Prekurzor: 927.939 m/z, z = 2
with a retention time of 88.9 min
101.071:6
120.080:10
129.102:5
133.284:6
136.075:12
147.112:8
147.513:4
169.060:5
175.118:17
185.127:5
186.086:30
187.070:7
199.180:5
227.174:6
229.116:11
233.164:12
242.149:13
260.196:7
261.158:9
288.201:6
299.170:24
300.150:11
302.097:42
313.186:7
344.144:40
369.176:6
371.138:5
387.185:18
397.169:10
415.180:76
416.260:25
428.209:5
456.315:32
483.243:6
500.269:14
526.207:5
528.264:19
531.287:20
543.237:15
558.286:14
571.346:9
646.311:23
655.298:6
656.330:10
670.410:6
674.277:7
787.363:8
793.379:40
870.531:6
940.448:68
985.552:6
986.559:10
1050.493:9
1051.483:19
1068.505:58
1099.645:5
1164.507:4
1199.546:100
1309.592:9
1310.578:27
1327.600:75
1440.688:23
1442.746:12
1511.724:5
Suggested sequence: IDDALQMQFFDDQLR
Confidence in the match: 99%
Modifications: none; Calculated mass: 1853.8618 Da; Intensity explained: 73%; Protein's organism: Marchantia polymorpha; Observed mass: 1853.863 Da
Peak assignments:
101.071:6 imm(Q)
120.080:10 imm(F)
129.102:5 ?
133.284:6 ?
136.075:12 ?
147.112:8 ?
147.513:4 ?
169.060:5 ?
175.118:17 y1
185.127:5 internal-AL
186.086:30 ?
187.070:7 internal-DA
199.180:5 ?
227.174:6 ?
229.116:11 b2
233.164:12 ?
242.149:13 internal-LQ
260.196:7 ?
261.158:9 ?
288.201:6 y2
299.170:24 ?
300.150:11 ?
302.097:42 internal-DDA
313.186:7 internal-ALQ
344.144:40 b3
369.176:6 ?
371.138:5 ?
387.185:18 a4
397.169:10 b4-H2O
415.180:76 b4
416.260:25 y3
428.209:5 internal-DALQ
456.315:32 ?
483.243:6 ?
500.269:14 a5
526.207:5 ?
528.264:19 b5
531.287:20 y4
543.237:15 ?
558.286:14 ?
571.346:9 ?
646.311:23 y5
655.298:6 y10-H2O^2
656.330:10 ?
670.410:6 ?
674.277:7 ?
787.363:8 b7
793.379:40 y6
870.531:6 ?
940.448:68 y7
985.552:6 ?
986.559:10 ?
1050.493:9 y8-H2O
1051.483:19 y8-NH3
1068.505:58 y8
1099.645:5 ?
1164.507:4 ?
1199.546:100 y9
1309.592:9 y10-H2O
1310.578:27 y10-NH3
1327.600:75 y10
1440.688:23 y11
1442.746:12 ?
1511.724:5 y12

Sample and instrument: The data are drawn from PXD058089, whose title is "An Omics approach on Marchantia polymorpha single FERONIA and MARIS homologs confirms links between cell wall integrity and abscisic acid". Species: Marchantia polymorpha. The sample: run type: fraction series; material: thallus with rhizoids; pooled conditions: Tak-1, Tak-2, Mpfer-1, Mpmri-1; extract: strong cation exchange fractionation; fraction: SCX fraction 6. Peptides were produced with trypsin as the protease. MS/MS on Q Exactive Plus, fragmentation by HCD.